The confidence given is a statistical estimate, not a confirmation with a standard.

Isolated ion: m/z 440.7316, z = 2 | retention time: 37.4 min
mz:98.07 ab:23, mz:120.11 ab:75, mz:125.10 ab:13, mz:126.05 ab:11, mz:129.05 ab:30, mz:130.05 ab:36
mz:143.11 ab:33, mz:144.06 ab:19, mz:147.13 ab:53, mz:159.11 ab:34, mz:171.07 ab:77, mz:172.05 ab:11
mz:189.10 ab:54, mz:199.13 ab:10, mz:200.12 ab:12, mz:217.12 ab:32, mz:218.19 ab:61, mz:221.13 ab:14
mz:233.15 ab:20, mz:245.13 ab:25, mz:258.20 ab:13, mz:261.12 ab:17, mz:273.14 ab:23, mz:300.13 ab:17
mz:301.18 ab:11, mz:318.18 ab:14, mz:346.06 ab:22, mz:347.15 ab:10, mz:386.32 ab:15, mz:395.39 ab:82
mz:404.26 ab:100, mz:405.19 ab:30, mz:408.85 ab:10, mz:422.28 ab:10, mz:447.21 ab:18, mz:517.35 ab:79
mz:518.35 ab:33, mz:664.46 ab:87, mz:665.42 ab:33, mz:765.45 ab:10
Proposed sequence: DTFIWAK
Assignment confidence: high
Chemical formula: C43H61N9O11
Theoretical neutral mass: 879.4491 Da
Error: -0.5 ppm
Share of listed intensity explained: 59%
Bond coverage: 6 of 6
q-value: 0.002
Order not fixed by the main ion series: none
Fragment assignments:
  120.11 imm. F
  129.05 y1-H2O
  147.13 y1
  159.11 imm. W
  189.10 a2
  199.13 b2-H2O
  200.12 y2-H2O or b2-NH3
  217.12 b2
  218.19 y2
  386.32 y3-H2O
  404.26 y3
  405.19 y3 M+1
  517.35 y4
  518.35 y4 M+1
  664.46 y5
  665.42 y5 M+1
  765.45 y6

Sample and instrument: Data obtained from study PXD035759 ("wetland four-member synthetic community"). Conditions of this sample: organism: Ruminiclostridium cellulolyticum + Desulfovibrio vulgaris + Methanospirillum hungatei + Methanosaeta concilii; strain: H10 + Hildenborough + JF-1 + GP6; material: cells (quad-culture cell pellet); medium: modified VM medium with 10 g/L cellulose. Protein digestion was performed with trypsin. These are HCD spectra acquired on LTQ Orbitrap Elite. Fragment m/z values are accurate only to about 0.5.